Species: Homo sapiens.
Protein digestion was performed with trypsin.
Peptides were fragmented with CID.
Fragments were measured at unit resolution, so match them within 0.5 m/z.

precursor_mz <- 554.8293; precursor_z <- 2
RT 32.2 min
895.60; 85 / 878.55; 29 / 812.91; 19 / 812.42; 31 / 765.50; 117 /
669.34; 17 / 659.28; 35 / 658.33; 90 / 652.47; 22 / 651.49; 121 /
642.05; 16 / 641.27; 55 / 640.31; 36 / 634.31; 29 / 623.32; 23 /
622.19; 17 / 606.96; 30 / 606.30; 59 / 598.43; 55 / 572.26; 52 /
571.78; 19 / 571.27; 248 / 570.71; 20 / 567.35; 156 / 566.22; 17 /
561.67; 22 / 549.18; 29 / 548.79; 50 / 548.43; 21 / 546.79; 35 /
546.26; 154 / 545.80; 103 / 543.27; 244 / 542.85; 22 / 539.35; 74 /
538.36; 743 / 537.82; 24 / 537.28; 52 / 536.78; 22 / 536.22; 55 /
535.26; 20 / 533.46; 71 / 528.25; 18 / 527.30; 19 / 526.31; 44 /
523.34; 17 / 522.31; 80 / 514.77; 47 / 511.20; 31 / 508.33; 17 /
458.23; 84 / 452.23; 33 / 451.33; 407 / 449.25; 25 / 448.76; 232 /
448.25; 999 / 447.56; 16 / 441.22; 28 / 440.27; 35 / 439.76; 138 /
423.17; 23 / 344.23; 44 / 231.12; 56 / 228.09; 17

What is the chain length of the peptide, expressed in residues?
Residues: 7.

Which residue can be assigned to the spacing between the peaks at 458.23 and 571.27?
Here the gap is 113.04, a match for leucine or isoleucine (L/I) with its residue mass of 113.08.

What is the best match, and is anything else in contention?
TELNLSK(tmtpro)
Certainty: confident, 98%

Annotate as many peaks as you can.
231.12 b2
344.23 b3
439.76 y5(2+)
440.27 b4-H2O
451.33 y1
452.23 y1 13C
458.23 b4
538.36 y2
539.35 y2 13C
545.80 precursor-H2O(2+)
571.27 b5
640.31 b6-H2O
641.27 b6-NH3
651.49 y3
652.47 y3 13C
658.33 b6
659.28 b6 13C
765.50 y4
878.55 y5

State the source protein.
ORC ubiquitin ligase 1 (OBI1, Q5W0B1), residues 587 to 593.